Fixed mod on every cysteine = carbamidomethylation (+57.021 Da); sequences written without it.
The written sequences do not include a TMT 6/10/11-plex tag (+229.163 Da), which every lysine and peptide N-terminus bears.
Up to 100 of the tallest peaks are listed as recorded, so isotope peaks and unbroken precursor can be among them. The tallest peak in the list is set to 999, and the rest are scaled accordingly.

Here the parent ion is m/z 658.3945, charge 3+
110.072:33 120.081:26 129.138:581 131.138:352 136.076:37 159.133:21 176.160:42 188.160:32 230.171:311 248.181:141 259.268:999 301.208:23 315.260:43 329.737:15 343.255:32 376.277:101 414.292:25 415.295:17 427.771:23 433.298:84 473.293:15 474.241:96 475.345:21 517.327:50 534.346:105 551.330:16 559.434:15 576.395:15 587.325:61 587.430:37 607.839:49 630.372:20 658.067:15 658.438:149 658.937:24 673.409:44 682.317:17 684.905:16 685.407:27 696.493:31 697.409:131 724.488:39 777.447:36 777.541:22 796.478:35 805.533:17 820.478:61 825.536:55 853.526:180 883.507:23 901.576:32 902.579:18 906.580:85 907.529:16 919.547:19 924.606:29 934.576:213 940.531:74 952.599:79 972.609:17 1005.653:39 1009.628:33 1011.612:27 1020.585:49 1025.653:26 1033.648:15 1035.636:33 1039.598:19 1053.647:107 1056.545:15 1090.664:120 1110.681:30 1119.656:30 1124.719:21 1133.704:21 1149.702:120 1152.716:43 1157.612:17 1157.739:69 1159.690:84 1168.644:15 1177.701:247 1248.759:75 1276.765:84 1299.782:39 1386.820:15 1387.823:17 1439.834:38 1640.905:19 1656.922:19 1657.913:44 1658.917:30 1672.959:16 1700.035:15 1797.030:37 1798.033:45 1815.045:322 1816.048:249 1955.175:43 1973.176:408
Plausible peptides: {"AKFEVGSVYTGK": "high, 99%"}
Molecular formula: C83[13C]12H152N17[15N]3O24; Error: +0.7 ppm; Matched intensity: 46%; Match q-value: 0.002; Taxon: Bacillus subtilis; Observed mass: 1972.162 Da; Specificity: one end was not made by the enzyme; Order not fixed by the main ion series: none
Interpreted peaks:
y1 376.28
y2 433.30
y3 534.35
y4 697.41
y5 796.48
y6 883.51
y7 940.53
y8 1039.60
y9 1168.64
y11 1672.96
b1 301.21
b2 2+ 329.74
b3 805.53
b4 934.58
b5 1033.65
b5 2+ 517.33
b6 1090.66
b7 1177.70
b8 1276.77
b9 1439.83
b7-H2O 1159.69
b8-NH3 2+ 630.37
a3 777.54
a4 906.58
a5 1005.65
a7 1149.70
precursor 1973.18
F immonium 120.08
Y immonium 136.08
whole tag 230.17
reporter 129.14
reporter 131.14

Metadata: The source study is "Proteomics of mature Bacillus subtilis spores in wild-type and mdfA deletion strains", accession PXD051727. Material from Bacillus subtilis PY79 was analysed. Enzymatic digestion was performed using trypsin. Spectra from Orbitrap Fusion.